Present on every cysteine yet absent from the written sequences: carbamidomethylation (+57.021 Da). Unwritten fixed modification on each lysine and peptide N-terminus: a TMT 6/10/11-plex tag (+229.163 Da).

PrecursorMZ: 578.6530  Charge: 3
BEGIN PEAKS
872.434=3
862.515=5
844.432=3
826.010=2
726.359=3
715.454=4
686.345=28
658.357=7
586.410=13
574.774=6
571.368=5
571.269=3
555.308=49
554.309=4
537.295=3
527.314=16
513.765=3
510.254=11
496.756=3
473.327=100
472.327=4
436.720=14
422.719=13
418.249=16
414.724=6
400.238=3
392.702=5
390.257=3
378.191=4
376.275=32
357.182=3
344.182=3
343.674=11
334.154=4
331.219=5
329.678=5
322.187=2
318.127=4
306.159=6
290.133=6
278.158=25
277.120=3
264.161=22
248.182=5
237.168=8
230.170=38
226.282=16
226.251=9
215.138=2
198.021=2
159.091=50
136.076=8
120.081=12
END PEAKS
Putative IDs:
#1 TSHMWFEIPK [99%]
Elemental formula: C76[13C]8H126N16[15N]2O19S; Precursor mass error: -0.3 ppm; Intensity explained: 79%; Cleavages seen: 9 of 9; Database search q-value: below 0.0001; From protein: Sedoheptulokinase (SHPK, Q9UHJ6); Organism: Homo sapiens; Observed mass: 1732.937 Da
Peak identities: imm F (120.08) | imm W (159.09) | intact tag (230.17) | y2 2+ (237.17) | FE internal (277.12) | b3 2+ (278.16) | MW-CO internal (290.13) | WF-CO internal (306.16) | MW internal (318.13) | b1 (331.22) | WF internal (334.15) | b4 2+ (343.67) | y1 (376.28) | a2 (390.26) | b2-H2O (400.24) | b2 (418.25) | b5 2+ (436.72) | y2 (473.33) | b6 2+ (510.25) | a3 (527.31) | b3-H2O (537.30) | b3 (555.31) | b7 2+ (574.77) | y3 (586.41) | a4 (658.36) | b4 (686.35) | y4 (715.45) | a5 (844.43) | y5 (862.52) | b5 (872.43)

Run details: The sample material stems from Homo sapiens. The study examines how the kinase MST4 drives osteosarcoma cell proliferation. SaOS-2 osteosarcoma cells overexpressing MST4 were compared with empty-vector control cells (three dish replicates each) by TMT-labelled quantitative proteomics, with follow-up PRM validation and siRNA knockdown of candidate proteins. Experimental condition: strain: SaOS-2; material: osteosarcoma cells; tmt mix: MST4 overexpression and empty vector control, three replicates each. Cleaved with trypsin. Peptides were fragmented with HCD and the spectra were recorded on Orbitrap Fusion.